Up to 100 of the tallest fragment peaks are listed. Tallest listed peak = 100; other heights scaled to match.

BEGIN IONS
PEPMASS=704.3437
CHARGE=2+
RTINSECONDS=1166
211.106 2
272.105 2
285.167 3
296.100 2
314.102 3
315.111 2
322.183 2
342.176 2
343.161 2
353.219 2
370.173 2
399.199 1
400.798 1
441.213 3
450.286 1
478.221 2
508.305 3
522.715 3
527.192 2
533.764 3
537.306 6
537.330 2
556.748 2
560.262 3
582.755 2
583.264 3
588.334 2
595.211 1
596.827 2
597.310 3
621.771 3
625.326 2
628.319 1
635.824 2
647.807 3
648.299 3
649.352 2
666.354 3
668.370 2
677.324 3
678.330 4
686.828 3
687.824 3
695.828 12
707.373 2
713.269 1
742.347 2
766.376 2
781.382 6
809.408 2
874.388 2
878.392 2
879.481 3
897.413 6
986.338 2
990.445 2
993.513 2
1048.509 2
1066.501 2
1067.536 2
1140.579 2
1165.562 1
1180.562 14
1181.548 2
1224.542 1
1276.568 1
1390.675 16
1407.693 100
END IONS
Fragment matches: 1407.69 is precursor; 1180.56 is y(10); 695.83 is precursor-NH3++; 781.38 is y(6); 537.31 is y(4); 666.35 is y(5); 647.81 is y(11)++; 533.76 is y(9)++; 1048.51 is y(9)-H2O; 322.18 is y(2); 742.35 is b(7); 1066.50 is y(9); 211.11 is b(2)-NH3; 878.39 is y(7)-H2O; 342.18 is b(3); 450.29 is y(3); 399.20 is b(4); 1276.57 is y(11)-H2O
Peptide matches:
- LNNGLDDESKFR: very strong, 99%
PTMs: none
Backbone bonds with an ion: 9 of 11
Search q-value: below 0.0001
Protein: 25 kDa outer-membrane immunogenic protein (omp25, Q44664)
Protein positions: 145-156
Organism: Brucella abortus
Observed mass: 1406.673 Da
Order taken from the database: L5-D6, F11-R12

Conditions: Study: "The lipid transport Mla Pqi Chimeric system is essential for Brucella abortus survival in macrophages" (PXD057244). Sampled organism(s): Brucella abortus. The sample: material: cell lysate; extract: Strep-tag affinity pull-down of MpcA (MagStrep XT beads). Digested with trypsin. Acquisition instrument: timsTOF Pro.